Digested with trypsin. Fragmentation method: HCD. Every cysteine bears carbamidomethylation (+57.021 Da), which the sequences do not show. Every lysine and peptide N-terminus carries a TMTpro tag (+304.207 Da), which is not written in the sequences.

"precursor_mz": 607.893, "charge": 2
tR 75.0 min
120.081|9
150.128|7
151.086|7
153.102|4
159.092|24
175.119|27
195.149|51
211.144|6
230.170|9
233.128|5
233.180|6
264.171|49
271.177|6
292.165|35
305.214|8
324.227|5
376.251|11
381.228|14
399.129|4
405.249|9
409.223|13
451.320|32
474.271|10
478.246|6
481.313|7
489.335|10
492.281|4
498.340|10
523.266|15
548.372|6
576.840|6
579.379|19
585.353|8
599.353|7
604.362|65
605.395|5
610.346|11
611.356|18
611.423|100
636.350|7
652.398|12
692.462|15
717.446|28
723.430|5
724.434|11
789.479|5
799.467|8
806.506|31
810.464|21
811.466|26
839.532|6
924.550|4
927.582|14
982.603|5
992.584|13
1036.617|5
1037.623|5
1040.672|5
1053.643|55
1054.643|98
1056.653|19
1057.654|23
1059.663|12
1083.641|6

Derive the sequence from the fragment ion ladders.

A precursor at m/z 607.893 with charge 2+ means a neutral mass of 1213.771 Da.

y ions read from the C-terminal end; the starting point is water plus a proton (19.018):
y1 175.119: +156.101 = R
y(n) 498.340: +323.221 = an unassigned stretch
y(n) 611.423: +113.083 = L/I
y(n) 839.532: +228.109 = a gap (could be D + L/I, or E + V, or M + P, in either order)
End of the y ladder to MH+: 375.25 = A with the terminal +304.21

Starting from a proton (1.007), the b series reads from the N-terminus:
b1 376.251: +375.244 = A with the terminal +304.21
b2 489.335: +113.084 = L/I
b3 604.362: +115.027 = D
b4 717.446: +113.084 = L/I
b6 927.582: +210.136 = a gap (could be L/I + P, in either order)
b7 1040.672: +113.090 = L/I
Interval from the last b ion to the full peptide (MH+ less H2O): 156.10 = R

Sequence with mass gaps: ALDL[gap 210.136]LR. L is written for L/I.

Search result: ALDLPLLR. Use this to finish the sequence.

210.136 = PL (calculated 210.137)
Total: 1213.772 Da calculated, 1213.771 Da from the precursor.

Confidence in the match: 99%
Fragment assignments: y(1) 175.12; y(4) 498.34; y(5) 611.42; y(7) 839.53; b(1) 376.25; b(2) 489.34; b(3) 604.36; b(4) 717.45; b(6) 927.58; b(7) 1040.67; y(2)-NH3 271.18; y(4)-NH3 481.31; LPL internal 324.23; cleaved tag 305.21